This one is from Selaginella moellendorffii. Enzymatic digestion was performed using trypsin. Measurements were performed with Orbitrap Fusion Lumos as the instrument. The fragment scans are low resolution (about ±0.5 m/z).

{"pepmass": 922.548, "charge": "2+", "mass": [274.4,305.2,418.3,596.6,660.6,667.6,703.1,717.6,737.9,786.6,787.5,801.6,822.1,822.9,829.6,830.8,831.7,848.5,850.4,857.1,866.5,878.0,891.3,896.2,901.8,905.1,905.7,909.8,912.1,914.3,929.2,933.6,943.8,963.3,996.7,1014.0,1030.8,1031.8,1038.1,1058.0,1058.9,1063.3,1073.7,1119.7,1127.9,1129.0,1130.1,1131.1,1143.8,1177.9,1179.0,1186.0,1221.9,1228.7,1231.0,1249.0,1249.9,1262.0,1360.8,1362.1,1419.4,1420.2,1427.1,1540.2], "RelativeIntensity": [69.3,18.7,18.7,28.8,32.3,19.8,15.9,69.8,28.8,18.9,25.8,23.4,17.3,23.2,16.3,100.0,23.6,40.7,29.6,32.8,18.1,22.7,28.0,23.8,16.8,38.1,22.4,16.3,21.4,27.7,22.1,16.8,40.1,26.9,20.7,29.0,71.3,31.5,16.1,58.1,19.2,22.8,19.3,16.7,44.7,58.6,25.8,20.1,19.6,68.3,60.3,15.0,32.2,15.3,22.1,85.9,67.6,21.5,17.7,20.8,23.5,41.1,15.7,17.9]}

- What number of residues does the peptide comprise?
  Peptide length = 18 residues.

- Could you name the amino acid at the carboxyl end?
  Lysine, K.

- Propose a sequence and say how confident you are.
    LAQLGIAFSIIGELITGK (prob. 99%)

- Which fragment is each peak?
  * 305.2 = y3
* 418.3 = y4
* 596.6 = b6
* 660.6 = y6
* 667.6 = b7
* 717.6 = y7
* 786.6 = a8
* 830.8 = y8 or y16++
* 901.8 = b9
* 943.8 = y9
* 996.7 = b10-H2O
* 1030.8 = y10
* 1031.8 = y10 13C
* 1127.9 = b11
* 1177.9 = y11
* 1179.0 = y11 13C
* 1249.0 = y12
* 1249.9 = y12 13C
* 1362.1 = y13
* 1427.1 = b14
* 1540.2 = b15